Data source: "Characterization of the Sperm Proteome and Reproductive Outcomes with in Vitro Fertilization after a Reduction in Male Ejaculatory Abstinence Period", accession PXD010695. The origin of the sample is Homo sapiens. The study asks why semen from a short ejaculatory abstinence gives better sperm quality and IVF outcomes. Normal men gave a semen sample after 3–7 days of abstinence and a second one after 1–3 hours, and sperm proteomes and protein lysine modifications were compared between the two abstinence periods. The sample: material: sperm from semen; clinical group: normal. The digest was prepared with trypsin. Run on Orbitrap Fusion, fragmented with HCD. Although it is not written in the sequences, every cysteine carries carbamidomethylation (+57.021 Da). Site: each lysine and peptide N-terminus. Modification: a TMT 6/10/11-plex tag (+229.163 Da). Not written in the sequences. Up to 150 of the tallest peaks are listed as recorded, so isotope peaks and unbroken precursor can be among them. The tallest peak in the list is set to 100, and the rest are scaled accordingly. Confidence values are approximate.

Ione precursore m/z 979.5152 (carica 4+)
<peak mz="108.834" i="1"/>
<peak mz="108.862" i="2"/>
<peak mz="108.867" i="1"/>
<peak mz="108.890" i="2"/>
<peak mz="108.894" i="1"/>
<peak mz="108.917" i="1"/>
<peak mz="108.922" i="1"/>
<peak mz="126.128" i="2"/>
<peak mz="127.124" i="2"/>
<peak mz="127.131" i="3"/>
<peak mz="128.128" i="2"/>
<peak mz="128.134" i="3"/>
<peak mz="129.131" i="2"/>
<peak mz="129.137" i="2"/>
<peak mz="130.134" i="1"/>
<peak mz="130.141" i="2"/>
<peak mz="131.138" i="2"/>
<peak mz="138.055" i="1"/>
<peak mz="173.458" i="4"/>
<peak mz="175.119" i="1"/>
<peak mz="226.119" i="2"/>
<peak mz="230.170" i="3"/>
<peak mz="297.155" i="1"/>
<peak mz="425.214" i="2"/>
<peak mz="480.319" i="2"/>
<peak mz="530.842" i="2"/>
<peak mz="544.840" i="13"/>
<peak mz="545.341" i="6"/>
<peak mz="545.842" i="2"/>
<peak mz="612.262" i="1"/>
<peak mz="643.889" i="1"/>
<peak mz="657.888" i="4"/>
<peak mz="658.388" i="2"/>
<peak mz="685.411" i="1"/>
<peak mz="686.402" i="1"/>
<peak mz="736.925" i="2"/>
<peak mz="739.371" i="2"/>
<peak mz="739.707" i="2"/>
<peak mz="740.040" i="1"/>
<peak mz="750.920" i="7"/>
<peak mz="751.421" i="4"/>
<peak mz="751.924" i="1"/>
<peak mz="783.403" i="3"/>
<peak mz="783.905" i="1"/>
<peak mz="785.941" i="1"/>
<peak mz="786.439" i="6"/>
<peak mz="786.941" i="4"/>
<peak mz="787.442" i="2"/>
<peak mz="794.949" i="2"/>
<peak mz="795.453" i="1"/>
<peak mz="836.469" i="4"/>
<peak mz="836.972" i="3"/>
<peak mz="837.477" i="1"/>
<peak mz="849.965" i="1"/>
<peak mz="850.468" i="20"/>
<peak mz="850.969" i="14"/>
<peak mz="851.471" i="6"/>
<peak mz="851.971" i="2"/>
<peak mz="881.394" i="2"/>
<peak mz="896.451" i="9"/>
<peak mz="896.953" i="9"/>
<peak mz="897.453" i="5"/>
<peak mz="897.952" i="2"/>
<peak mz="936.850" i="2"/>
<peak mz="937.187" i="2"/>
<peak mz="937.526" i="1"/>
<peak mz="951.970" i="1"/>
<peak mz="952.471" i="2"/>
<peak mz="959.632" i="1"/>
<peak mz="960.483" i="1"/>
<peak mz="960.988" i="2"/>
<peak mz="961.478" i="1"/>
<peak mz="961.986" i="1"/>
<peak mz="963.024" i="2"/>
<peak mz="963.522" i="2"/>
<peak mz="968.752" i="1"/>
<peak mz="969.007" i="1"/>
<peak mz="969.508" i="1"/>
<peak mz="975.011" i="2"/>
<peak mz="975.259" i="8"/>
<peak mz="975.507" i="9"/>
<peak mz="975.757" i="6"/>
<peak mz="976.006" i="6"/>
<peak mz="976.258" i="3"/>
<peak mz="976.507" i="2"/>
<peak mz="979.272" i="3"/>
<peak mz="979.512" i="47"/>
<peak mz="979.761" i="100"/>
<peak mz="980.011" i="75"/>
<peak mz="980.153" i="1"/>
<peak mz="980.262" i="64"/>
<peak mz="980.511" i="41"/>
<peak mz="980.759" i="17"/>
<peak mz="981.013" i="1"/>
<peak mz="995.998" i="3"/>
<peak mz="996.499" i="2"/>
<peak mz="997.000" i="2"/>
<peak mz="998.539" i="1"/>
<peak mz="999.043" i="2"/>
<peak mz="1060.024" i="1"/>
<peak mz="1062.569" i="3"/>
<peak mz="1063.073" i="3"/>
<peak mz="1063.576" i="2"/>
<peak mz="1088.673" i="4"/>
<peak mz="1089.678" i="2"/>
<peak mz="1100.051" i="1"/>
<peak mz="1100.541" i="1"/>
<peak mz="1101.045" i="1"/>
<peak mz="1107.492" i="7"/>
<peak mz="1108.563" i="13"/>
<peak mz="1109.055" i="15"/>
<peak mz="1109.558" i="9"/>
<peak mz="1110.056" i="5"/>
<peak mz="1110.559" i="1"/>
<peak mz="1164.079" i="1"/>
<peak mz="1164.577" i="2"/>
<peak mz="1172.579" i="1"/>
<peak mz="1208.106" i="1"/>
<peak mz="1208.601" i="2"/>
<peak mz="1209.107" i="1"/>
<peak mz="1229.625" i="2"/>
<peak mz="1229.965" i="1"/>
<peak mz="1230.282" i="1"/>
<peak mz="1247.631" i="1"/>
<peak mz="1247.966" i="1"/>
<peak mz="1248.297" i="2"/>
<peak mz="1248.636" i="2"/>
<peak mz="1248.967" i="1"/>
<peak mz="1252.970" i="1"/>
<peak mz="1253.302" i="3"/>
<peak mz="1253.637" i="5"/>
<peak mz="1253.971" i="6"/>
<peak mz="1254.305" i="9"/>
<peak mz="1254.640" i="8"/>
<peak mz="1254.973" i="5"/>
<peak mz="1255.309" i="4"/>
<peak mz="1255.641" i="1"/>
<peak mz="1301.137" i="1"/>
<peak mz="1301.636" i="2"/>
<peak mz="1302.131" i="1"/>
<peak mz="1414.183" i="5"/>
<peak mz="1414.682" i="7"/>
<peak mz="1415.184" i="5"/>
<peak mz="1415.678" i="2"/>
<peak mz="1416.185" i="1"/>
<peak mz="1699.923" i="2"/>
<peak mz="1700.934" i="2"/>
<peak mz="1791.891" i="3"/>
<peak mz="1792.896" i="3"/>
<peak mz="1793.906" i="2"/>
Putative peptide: SATKLEPEGEAQPQAQPETKPEGTAMQMSR (almost certain, 99%)
Calculated monoisotopic mass: 3914.0122 Da
Backbone bonds with an ion: 15 of 29
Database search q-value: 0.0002
Precursor neutral mass: 3914.032 Da
Residues whose order the peaks leave open: S1-L5, P7-E8, P17-E18, T19-K20, P21-E22, G23-S29
Labelled peaks: 126.13 [tag reporter], 127.12 [tag reporter], 127.13 [tag reporter], 128.13 [tag reporter], 128.13 [tag reporter], 129.13 [tag reporter], 129.14 [tag reporter], 130.13 [tag reporter], 130.14 [tag reporter], 131.14 [tag reporter], 175.12 [y1], 226.12 [int QP], 230.17 [intact tag], 297.16 [int AQP], 425.21 [int AQPQ], 480.32 [b5++], 544.84 [b6++], 545.34 [b6++ isotope], 545.84 [b6++ 2nd isotope], 612.26 [int PEGEAQ], 657.89 [b8++], 658.39 [b8++ isotope], 685.41 [int PETK], 686.40 [b9++], 739.37 [y18+++], 739.71 [y18+++ isotope], 740.04 [y18+++ 2nd isotope], 750.92 [b10++], 751.42 [b10++ isotope], 751.92 [b10++ 2nd isotope], 783.40 [y12++], 783.91 [y12++ isotope], 786.44 [b11++], 786.94 [b11++ isotope], 787.44 [b11++ 2nd isotope], 850.47 [b12++], 850.97 [b12++ isotope], 851.47 [b12++ 2nd isotope], 851.97 [b12++ 3rd isotope], 881.39 [y8], 896.45 [y14++], 896.95 [y14++ isotope], 897.45 [y14++ 2nd isotope], 897.95 [y14++ 3rd isotope], 936.85 [b20+++], 937.19 [b20+++ isotope], 937.53 [b20+++ 2nd isotope], 951.97 [y15-NH3++], 952.47 [y15-NH3++ isotope], 959.63 [b5], 960.48 [y15++], 960.99 [y15++ isotope], 963.02 [b14++], 963.52 [b14++ isotope], 975.01 [prec-H2O++++], 975.26 [prec-NH3++++], 975.51 [prec-NH3++++ isotope], 975.76 [prec-NH3++++ 2nd isotope], 976.01 [prec-NH3++++ 3rd isotope], 979.51 [prec++++], 979.76 [prec++++ isotope], 980.01 [prec++++ 2nd isotope], 980.26 [prec++++ 3rd isotope], 996.00 [y16++], 996.50 [y16++ isotope], 997.00 [y16++ 2nd isotope], 998.54 [b15++], 999.04 [b15++ isotope], 1060.02 [y17++], 1062.57 [b16++], 1063.07 [b16++ isotope], 1063.58 [b16++ 2nd isotope], 1088.67 [b6], 1089.68 [b6 isotope], 1100.05 [y18-NH3++], 1107.49 [y10], 1108.56 [y18++], 1109.06 [y18++ isotope], 1109.56 [y18++ 2nd isotope], 1110.06 [y18++ 3rd isotope], 1164.08 [y19-NH3++], 1164.58 [y19-NH3++ isotope], 1172.58 [y19++], 1208.11 [y20++], 1208.60 [y20++ isotope], 1209.11 [y20++ 2nd isotope], 1301.14 [y22++], 1301.64 [y22++ isotope], 1302.13 [y22++ 2nd isotope], 1414.18 [y24++], 1414.68 [y24++ isotope], 1415.18 [y24++ 2nd isotope], 1415.68 [y24++ 3rd isotope], 1699.92 [b12], 1700.93 [b12 isotope], 1791.89 [y14], 1792.90 [y14 isotope], 1793.91 [y14 2nd isotope]